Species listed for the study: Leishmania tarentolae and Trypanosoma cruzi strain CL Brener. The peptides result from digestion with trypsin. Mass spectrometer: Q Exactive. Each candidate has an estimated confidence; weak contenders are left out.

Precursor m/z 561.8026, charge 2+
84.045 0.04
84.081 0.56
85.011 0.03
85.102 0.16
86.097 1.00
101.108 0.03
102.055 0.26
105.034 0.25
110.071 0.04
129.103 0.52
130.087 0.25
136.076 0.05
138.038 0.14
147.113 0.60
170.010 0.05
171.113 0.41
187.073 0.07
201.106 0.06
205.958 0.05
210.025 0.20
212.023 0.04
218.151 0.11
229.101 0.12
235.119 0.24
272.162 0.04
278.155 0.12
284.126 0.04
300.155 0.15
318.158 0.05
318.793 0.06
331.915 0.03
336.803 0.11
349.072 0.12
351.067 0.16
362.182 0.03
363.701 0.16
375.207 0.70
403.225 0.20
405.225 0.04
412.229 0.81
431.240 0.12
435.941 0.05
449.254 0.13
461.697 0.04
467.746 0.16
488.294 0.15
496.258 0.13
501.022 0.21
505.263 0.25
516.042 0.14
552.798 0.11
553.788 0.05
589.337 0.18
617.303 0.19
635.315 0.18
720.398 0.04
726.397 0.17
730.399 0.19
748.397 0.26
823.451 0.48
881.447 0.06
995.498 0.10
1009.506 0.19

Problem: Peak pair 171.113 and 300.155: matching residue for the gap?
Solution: Difference 129.042, in line with glutamate (E) (residue mass 129.043).

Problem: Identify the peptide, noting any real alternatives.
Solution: IGEPHTIPMK
Probability correct: 99%

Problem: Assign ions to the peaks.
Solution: 84.045 = E-18 immonium, 84.081 = K-17 immonium, 86.097 = L/I immonium, 101.108 = K immonium, 102.055 = E immonium, 110.071 = H immonium, 129.103 = y1-18, 130.087 = y1-17, 147.113 = y1, 171.113 = b2, 187.073 = int. GE, 201.106 = int. PM-28, 229.101 = int. PM, 235.119 = int. PH, 272.162 = a3, 278.155 = y2, 284.126 = int. GEP, 300.155 = b3, 318.158 = b6^2, 363.701 = y6^2, 375.207 = y3, 403.225 = y7-18^2, 412.229 = y7^2, 449.254 = int. PHTI, 467.746 = y8-18^2, 488.294 = y4, 496.258 = y9-18^2, 505.263 = y9^2, 552.798 = precursor-18^2, 589.337 = y5, 617.303 = b6-18, 635.315 = b6, 726.397 = y6, 730.399 = b7-18, 748.397 = b7, 823.451 = y7, 1009.506 = y9